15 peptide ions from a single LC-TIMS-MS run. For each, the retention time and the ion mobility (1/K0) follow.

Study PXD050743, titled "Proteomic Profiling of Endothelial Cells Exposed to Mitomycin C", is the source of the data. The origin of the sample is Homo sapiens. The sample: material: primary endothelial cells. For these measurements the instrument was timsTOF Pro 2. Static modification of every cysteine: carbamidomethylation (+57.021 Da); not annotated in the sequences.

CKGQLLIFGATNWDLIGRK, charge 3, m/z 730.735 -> 1/K0 1.016, RT 51.7 min
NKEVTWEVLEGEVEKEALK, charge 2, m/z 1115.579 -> 1/K0 1.292, RT 46.5 min
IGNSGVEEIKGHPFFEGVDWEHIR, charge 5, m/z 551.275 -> 1/K0 0.877, RT 42.2 min
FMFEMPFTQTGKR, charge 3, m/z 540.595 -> 1/K0 0.832, RT 47.8 min
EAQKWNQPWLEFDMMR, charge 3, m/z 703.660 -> 1/K0 0.873, RT 53.1 min
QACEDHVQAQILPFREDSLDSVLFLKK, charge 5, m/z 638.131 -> 1/K0 0.925, RT 53.0 min
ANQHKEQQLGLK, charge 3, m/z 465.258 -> 1/K0 0.745, RT 7.4 min
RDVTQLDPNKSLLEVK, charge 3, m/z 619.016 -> 1/K0 0.936, RT 26.6 min
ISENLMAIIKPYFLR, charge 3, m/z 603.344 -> 1/K0 0.930, RT 59.7 min
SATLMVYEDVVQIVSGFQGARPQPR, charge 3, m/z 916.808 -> 1/K0 1.121, RT 62.4 min
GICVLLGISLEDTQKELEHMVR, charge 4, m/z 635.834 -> 1/K0 0.896, RT 60.9 min
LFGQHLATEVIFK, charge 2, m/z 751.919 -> 1/K0 1.052, RT 42.5 min
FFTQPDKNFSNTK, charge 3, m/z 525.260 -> 1/K0 0.782, RT 17.8 min
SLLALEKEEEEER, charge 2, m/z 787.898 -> 1/K0 1.092, RT 21.9 min
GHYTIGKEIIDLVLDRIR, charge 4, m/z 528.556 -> 1/K0 0.846, RT 58.1 min